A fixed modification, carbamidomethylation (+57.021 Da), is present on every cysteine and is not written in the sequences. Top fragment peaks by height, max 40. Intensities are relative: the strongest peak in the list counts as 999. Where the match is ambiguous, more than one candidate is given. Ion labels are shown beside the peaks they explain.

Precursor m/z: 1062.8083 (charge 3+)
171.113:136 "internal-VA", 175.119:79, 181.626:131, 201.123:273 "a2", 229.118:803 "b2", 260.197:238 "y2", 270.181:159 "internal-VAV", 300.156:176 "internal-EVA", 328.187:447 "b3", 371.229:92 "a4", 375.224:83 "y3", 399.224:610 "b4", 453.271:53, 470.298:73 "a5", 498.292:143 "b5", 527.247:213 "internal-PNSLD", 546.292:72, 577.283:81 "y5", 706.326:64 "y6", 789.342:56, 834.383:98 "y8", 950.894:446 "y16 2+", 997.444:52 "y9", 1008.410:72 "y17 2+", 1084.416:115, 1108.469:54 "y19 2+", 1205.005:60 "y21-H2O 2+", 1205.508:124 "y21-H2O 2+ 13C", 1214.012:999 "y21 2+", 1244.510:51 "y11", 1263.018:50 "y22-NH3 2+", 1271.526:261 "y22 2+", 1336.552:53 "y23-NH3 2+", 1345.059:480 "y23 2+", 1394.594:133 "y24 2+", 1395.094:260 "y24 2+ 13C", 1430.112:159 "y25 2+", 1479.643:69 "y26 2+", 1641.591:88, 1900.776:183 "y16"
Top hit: VEVAVFDPNSLDPNRCESCYGAESDDIK
ID confidence: very strong
Alternatives: none close
Modifications: only the fixed ones
Calculated mass: 3185.3918 Da
Error: +3.5 ppm
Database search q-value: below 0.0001
Neutral mass: 3185.403 Da

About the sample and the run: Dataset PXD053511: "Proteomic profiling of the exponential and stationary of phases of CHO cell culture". The material is from Cricetulus griseus. Experimental condition: strain: CHO-K1GS (non-antibody producing); material: cell pellet; medium: CD FortiCHO with 4 mM L-glutamine; treatment: cycloheximide before harvest; dose: 100 µg/ml for 5 min; time: 96 h (exponential phase). enzyme=trypsin. Instrument: Orbitrap Eclipse; fragmentation: HCD.